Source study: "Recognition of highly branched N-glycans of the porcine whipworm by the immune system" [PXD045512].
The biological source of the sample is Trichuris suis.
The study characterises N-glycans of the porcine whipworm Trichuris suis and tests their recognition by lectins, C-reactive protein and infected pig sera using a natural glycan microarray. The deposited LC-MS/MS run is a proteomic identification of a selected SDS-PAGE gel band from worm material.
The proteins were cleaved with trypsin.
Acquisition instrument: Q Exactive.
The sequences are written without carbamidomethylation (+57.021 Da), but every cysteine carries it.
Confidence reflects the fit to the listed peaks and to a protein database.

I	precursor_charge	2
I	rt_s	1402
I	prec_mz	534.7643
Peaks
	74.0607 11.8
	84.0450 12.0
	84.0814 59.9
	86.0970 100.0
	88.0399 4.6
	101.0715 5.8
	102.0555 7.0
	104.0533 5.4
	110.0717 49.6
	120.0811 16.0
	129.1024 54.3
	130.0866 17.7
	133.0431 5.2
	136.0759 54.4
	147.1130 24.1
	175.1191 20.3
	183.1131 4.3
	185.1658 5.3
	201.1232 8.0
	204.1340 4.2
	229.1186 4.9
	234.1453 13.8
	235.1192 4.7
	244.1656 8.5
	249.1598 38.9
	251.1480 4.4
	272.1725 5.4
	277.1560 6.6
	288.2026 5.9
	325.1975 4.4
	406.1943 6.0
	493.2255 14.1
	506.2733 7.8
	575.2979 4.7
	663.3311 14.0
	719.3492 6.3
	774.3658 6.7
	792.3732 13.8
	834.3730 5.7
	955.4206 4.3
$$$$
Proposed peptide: LYEGISGDSK [0.99]
Modifications: none | Chemical formula: C46H73N11O18 | Theoretical neutral mass: 1067.5135 Da | Mass error: +0.5 ppm | Intensity explained: 71% | Backbone bonds with an ion: 7 of 9 | Organism: Trichuris suis
Annotation: immonium E-H2O = 84.0450; immonium K-NH3 = 84.0814; immonium L/I = 86.0970; immonium D = 88.0399; immonium E = 102.0555; y1-H2O = 129.1024; y1-NH3 = 130.0866; immonium Y = 136.0759; y1 = 147.1130; internal IS-H2O = 183.1131; internal IS = 201.1232; y2 = 234.1453; a2 = 249.1598; b2 = 277.1560; b3 = 406.1943; y5 = 493.2255; b6 = 663.3311; y8-H2O = 774.3658; y8 = 792.3732; y9 = 955.4206